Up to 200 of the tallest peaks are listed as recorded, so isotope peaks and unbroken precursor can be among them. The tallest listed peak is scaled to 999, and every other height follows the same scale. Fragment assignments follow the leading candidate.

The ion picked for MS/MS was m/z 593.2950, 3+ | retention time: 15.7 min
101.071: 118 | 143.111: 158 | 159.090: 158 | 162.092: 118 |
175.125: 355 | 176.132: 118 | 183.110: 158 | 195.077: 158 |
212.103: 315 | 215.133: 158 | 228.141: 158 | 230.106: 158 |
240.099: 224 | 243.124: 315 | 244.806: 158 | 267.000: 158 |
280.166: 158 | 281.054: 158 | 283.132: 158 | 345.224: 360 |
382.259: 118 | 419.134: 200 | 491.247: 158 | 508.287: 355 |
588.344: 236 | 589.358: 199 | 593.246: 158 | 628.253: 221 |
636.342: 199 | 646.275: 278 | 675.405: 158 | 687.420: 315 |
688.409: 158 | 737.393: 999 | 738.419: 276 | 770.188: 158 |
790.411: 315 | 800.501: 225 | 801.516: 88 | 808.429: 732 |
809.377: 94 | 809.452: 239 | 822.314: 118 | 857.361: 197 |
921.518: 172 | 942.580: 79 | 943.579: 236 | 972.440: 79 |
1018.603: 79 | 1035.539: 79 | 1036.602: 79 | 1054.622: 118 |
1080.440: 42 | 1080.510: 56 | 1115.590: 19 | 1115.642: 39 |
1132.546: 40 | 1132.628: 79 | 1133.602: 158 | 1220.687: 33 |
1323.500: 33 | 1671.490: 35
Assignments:
m/z 737.393: y6
m/z 808.429: y7
m/z 345.224: y3
m/z 175.125: y1
m/z 508.287: y4
m/z 212.103: internal PN
m/z 790.411: y7-H2O
m/z 646.275: b6
m/z 628.253: b6-H2O
m/z 419.134: internal TDDS
m/z 636.342: y5
m/z 857.361: b8
m/z 921.518: y8
m/z 228.141: b2
m/z 491.247: y4-NH3
m/z 101.071: Q immonium
m/z 1132.628: y10
m/z 1035.539: y9
m/z 1115.590: y10-NH3
Candidates: {"LNTDDSPNIATQYGIR": "secure, 99%"}
Mods: none; Theoretical neutral mass: 1776.8642 Da; Intensity explained: 46%; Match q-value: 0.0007; Species: Corchorus olitorius; Neutral mass: 1776.863 Da; Order not shown by the fragments: L1-N2, T3-S6, G14-I15

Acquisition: Sample species: Corchorus olitorius. Sample details: run type: fraction series; material: seedling extracellular matrix; extract: CaCl2-extracted cell wall proteins; itraq mix: uninfected control (114), Macrophomina phaseolina infected 24 h (115), 48 h (116), 96 h (117); fraction: SCX fraction 8. Peptides were generated by digestion with trypsin. Data were collected on TripleTOF 6600.